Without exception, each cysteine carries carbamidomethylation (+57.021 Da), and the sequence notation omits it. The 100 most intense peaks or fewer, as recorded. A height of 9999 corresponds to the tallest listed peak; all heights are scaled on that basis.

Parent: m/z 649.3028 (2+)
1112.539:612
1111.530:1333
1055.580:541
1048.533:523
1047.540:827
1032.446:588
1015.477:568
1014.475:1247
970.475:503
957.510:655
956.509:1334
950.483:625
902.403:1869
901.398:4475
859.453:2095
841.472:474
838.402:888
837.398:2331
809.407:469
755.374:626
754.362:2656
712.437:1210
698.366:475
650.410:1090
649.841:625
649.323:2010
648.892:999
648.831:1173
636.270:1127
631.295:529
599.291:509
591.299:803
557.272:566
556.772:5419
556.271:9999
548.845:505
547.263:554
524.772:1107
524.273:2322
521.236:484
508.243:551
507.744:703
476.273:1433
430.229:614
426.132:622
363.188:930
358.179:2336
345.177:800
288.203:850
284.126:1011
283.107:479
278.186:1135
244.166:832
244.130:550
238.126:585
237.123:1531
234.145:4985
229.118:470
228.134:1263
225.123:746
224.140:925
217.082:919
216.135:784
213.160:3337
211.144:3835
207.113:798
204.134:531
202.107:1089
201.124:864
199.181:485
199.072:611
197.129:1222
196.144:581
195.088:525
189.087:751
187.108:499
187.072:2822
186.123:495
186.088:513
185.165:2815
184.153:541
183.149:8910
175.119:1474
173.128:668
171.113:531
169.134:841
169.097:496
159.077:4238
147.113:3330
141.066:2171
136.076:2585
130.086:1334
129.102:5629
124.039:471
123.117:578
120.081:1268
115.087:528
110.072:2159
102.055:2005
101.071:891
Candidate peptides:
1) GEPIM[+15.9949]YDIESK (confidence 0.99)
Modified residues: oxidation on M5
Formula: C56H88N12O21S
Theoretical neutral mass: 1296.5908 Da
Mass error: +0.2 ppm
Explained intensity: 52%
Bonds covered: 9 of 10
Species: Ectocarpus siliculosus
Order not shown by the fragments: G1-E2
Marked peaks: y1 147.11, y2 234.15, y3 363.19, y4 476.27, y5 591.30, y6 754.36, y7 901.40, y8 1014.48, y8++ 507.74, y9 1111.53, y9++ 556.27, b2 187.07, b3 284.13, y1-H2O 129.10, y1-NH3 130.09, y2-H2O 216.14, y3-H2O 345.18, y7-CH4SO 837.40, y8-CH4SO 950.48, y9-CH4SO 1047.54, y9-CH4SO++ 524.27, y9-H2O++ 547.26, a2 159.08, int PIM[+15.9949] 358.18, int M[+15.9949]YD 426.13, int PIM[+15.9949]YD 636.27, imm. E 102.06, imm. Y 136.08, y8++ 13C 508.24, y9-CH4SO++ 13C 524.77, y9++ 13C 556.77, y9++ 13C2 557.27, y7-CH4SO 13C 838.40, y7 13C 902.40, y8 13C 1015.48, y9 13C 1112.54

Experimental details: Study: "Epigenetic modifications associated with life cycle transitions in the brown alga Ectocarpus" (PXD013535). Taxon: Ectocarpus siliculosus. Histones acid-extracted from isolated nuclei, TCA-precipitated, separated on 14% SDS-PAGE; bands excised and digested with trypsin/LysC (or chymotrypsin, ArgC, elastase); nanoLC-MS/MS on Q Exactive HF-X or TripleTOF 6600, Mascot search. Experimental condition: strain: Ec32; material: histones from isolated nuclei; extract: acid-extracted histones, SDS-PAGE gel band, protease digest. The proteins had been digested by trypsin. Peptides were fragmented with HCD and the spectra were recorded on Q Exactive HF-X.